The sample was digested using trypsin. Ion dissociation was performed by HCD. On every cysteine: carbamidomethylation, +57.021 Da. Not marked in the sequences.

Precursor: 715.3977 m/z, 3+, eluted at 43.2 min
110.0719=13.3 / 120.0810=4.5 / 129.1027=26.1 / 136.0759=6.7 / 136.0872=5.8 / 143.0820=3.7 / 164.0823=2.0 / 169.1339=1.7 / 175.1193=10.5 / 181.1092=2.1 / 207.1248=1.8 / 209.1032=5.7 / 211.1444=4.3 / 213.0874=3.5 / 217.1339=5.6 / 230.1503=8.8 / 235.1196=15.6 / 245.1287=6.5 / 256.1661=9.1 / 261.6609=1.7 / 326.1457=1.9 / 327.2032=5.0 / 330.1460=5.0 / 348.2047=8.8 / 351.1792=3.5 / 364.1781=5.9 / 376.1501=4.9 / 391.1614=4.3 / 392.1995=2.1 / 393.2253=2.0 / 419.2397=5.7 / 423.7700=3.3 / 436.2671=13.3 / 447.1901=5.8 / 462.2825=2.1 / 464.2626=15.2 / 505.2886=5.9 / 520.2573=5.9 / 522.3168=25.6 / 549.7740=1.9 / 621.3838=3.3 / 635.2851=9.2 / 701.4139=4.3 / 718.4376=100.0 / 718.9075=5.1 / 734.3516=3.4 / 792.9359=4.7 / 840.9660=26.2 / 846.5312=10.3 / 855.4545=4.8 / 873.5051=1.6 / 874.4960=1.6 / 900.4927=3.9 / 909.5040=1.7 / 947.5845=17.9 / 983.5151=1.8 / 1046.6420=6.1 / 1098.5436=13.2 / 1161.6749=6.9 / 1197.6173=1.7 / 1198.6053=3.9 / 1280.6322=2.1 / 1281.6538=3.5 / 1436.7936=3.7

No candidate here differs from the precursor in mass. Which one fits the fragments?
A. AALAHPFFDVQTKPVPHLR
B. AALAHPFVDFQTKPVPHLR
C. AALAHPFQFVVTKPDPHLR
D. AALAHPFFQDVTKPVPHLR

D fits best. Matches (b and y ions) = 18 for A, 17 for B, 13 for C and 23 for D.

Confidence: high
Peak identities:
H immonium: 110.07
F immonium: 120.08
b(2)+: 143.08
y(1)+: 175.12
int. AH-CO: 181.11
int. HP-CO: 207.12
int. AH: 209.10
int. PF-CO: 217.13
int. TK: 230.15
int. HP: 235.12
int. PF: 245.13
b(3)+: 256.17
y(4)++: 261.66
b(4)+: 327.20
int. PHL: 348.20
int. FQD: 391.16
int. PFF: 392.20
int. ALAH: 393.23
int. LAHP: 419.24
y(7)++: 423.77
a(5)+: 436.27
b(5)+: 464.26
y(4)-NH3+: 505.29
int. PFFQ: 520.26
y(4)+: 522.32
b(10)++: 549.77
y(5)+: 621.38
int. PFFQD: 635.29
y(6)-NH3+: 701.41
y(6)+: 718.44
y(12)++: 718.91
int. PFFQDV: 734.35
y(14)++: 840.97
y(7)+: 846.53
b(8)+: 855.45
y(15)-H2O++: 900.49
y(15)++: 909.50
y(8)+: 947.58
b(9)+: 983.52
y(9)+: 1046.64
b(10)+: 1098.54
y(10)+: 1161.67
b(11)+: 1197.62
b(12)-H2O+: 1280.63
y(12)+: 1436.79